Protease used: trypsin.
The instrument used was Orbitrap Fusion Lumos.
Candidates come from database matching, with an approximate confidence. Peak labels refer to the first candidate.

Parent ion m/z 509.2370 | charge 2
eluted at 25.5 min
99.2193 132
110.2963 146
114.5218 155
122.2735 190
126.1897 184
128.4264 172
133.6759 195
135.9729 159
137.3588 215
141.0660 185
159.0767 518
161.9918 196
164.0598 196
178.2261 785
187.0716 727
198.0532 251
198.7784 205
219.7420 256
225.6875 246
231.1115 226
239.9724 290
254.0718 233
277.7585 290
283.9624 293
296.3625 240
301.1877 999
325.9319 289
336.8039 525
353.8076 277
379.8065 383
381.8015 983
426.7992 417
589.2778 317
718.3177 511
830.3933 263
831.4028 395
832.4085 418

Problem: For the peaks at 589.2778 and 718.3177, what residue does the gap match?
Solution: The peaks are 129.0399 apart, matching glutamate (E) with residue mass 129.0426.

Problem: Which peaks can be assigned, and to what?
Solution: 301.19: y3 +PGK; 589.28: y5 +C[+57.0215]Q; 718.32: y6 +E; 831.40: y7 +L; 187.07: b2 +GE; 159.08: a2; 832.41: y7 iso1

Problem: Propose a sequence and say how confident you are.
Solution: GELEC[+57.0215]QPGK [99%]

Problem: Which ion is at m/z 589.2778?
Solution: For m/z 589.2778, the assignment is y5: the last 5 residues (CQPGK), charge 1+.

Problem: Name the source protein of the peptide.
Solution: DNA-directed RNA polymerase subunit (PBANKA_0807000, A0A509AIP5), residues 822 to 830.

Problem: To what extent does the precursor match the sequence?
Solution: Taking 509.2371 as the calculated m/z, the error equals -0.2 ppm.